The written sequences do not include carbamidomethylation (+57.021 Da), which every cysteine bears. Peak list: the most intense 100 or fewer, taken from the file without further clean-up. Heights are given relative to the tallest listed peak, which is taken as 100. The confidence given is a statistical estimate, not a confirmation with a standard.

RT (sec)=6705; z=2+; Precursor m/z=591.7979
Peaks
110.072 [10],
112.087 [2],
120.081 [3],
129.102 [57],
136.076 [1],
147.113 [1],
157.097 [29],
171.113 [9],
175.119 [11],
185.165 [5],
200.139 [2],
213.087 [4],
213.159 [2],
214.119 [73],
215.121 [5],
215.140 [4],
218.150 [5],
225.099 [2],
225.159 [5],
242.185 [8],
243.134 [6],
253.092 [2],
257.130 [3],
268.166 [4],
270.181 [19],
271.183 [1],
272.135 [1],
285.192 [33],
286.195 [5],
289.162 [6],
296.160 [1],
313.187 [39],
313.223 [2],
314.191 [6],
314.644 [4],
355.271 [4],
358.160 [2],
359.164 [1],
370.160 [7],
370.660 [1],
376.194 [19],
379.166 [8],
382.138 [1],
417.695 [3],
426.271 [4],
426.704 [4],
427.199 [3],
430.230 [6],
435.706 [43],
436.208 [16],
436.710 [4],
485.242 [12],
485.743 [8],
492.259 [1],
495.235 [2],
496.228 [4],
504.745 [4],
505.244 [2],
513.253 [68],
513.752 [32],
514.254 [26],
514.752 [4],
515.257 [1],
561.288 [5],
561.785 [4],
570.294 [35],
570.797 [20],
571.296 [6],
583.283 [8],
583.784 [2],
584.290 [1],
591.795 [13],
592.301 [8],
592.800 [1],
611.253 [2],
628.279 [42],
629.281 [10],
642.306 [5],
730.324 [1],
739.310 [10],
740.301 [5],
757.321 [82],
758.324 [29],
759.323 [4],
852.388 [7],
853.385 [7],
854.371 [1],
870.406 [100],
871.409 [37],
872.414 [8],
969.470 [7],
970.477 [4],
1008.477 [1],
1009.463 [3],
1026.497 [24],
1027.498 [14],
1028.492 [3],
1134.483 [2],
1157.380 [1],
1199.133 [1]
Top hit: (carb)-LGVIEDHSNR (prob. 0.99)
Calculated mass: 1181.5789 Da
Bond coverage: 9 of 9
Labelled peaks:
immonium H	110.07
immonium R-NH3	112.09
a1	129.10
b1	157.10
y1	175.12
int(VI-CO)	185.17
int(VI)	213.16
b2	214.12
b2 13C	215.12
int(IE-CO)	215.14
int(HS)	225.10
int(IE)	243.13
int(DH)	253.09
int(GVI)	270.18
int(GVI) 13C	271.18
y2-NH3	272.14
a3	285.19
a3 13C	286.20
y2	289.16
b3	313.19
b3 13C	314.19
y5(2+)	314.64
int(IED)	358.16
y6-H2O(2+)	370.16
y6-H2O(2+) 13C	370.66
y3	376.19
y6(2+)	379.17
int(EDH)	382.14
b4	426.27
y7-H2O(2+)	426.70
y7(2+)	435.71
y7(2+) 13C	436.21
y7(2+) 13C2	436.71
y8(2+)	485.24
y8(2+) 13C	485.74
y4-NH3	496.23
b9(2+)	504.75
b9(2+) 13C	505.24
y4	513.25
y4 13C	514.25
y4 13C2	515.26
parent-NH3(2+)	583.28
parent-NH3(2+) 13C	583.78
parent-NH3(2+) 13C2	584.29
parent(2+)	591.80
parent(2+) 13C	592.30
parent(2+) 13C2	592.80
y5-NH3	611.25
y5	628.28
y5 13C	629.28
y6-H2O	739.31
y6-NH3	740.30
y6	757.32
y6 13C	758.32
y6 13C2	759.32
y7-H2O	852.39
y7-H2O 13C	853.39
y7	870.41
y7 13C	871.41
y7 13C2	872.41
y8	969.47
y8 13C	970.48
b9	1008.48
y9-NH3	1009.46
y9	1026.50
y9 13C	1027.50

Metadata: The biological material was derived from Homo sapiens. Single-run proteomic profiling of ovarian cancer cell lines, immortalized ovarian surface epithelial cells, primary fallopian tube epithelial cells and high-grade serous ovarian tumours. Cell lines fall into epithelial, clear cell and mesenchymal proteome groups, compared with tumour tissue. Proteins were cut into peptides with trypsin. Spectra were acquired by HCD fragmentation.